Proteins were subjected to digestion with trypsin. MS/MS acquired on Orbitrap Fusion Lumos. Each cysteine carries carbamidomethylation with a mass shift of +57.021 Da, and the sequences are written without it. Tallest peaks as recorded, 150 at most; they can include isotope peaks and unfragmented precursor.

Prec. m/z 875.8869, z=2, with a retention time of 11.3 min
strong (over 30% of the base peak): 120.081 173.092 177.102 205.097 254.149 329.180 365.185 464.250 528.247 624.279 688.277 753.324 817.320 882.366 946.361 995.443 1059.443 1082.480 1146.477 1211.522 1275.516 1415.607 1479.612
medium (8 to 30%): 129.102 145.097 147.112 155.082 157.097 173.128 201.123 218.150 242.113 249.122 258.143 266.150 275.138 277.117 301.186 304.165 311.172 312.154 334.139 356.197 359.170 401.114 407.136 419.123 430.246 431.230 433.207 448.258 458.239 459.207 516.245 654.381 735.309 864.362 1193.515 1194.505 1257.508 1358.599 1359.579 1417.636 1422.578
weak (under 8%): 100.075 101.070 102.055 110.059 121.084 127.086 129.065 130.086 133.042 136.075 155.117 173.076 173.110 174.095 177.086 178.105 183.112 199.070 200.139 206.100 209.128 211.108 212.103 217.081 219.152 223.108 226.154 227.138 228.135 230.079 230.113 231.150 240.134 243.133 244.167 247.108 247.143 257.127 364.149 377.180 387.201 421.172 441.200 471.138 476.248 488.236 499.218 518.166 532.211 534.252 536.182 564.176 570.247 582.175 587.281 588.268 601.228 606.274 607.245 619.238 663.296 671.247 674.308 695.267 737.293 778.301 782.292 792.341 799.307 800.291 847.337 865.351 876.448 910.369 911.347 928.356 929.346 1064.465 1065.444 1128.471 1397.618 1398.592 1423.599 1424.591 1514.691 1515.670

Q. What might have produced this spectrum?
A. ATVGFESLEECYM(+15.99)AK
Estimated confidence: secure

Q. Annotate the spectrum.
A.
- y1+, 147.112
- y2+, 218.150
- y3+, 365.185
- y4+, 528.247
- y5+, 688.277
- y6+, 817.320
- y7+, 946.361
- y8+, 1059.443
- y9+, 1146.477
- y10+, 1275.516
- y11+, 1422.578
- y12+, 1479.612
- b2+, 173.092
- b4+, 329.180
- b5+, 476.248
- y1-H2O+, 129.102
- y1-NH3+, 130.086
- y2-H2O+, 200.139
- y2-NH3+, 201.123
- y4-CH4SO+, 464.250
- y5-CH4SO+, 624.279
- y5-NH3+, 671.247
- y6-CH4SO+, 753.324
- y6-H2O+, 799.307
- y6-NH3+, 800.291
- y7-CH4SO+, 882.366
- y7-H2O+, 928.356
- y7-NH3+, 929.346
- y8-CH4SO+, 995.443
- y9-CH4SO+, 1082.480
- y9-H2O+, 1128.471
- y10-CH4SO+, 1211.522
- y10-H2O+, 1257.508
- y12-CH4SO+, 1415.607
- b2-H2O+, 155.082
- b3-H2O+, 254.149
- b4-H2O+, 311.172
- b5-H2O+, 458.239
- b6-H2O+, 587.281
- b7-H2O+, 674.308
- a2+, 145.097
- a3+, 244.167
- a4+, 301.186
- int VG, 157.097
- int GF-CO, 177.102
- int ES-H2O, 199.070
- int GF, 205.097
- int ES, 217.081
- int TVG-H2O, 240.134
- int LE, 243.133
- int FE-CO, 249.122
- int TVG, 258.143
- int FE, 277.117
- int VGF, 304.165
- int GFE, 334.139
- int FES, 364.149
- int EEC-H2O, 401.114
- int EEC, 419.123
- int GFES, 421.172
- int VGFE, 433.207
- int ESLE, 459.207
- int CYM(+15.99), 471.138
- imm(E), 102.055
- imm(F), 120.081
- imm(C(cam)), 133.042
- imm(Y), 136.075
- imm(F) M+1, 121.084
- b2+ M+1, 174.095
- int GF-CO M+1, 178.105
- int GF M+1, 206.100
- y2+ M+1, 219.152

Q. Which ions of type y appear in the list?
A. y1, y2, y3, y4, y5, y6, y7, y8, y9, y10, y11 and y12.

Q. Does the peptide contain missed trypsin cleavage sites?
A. No.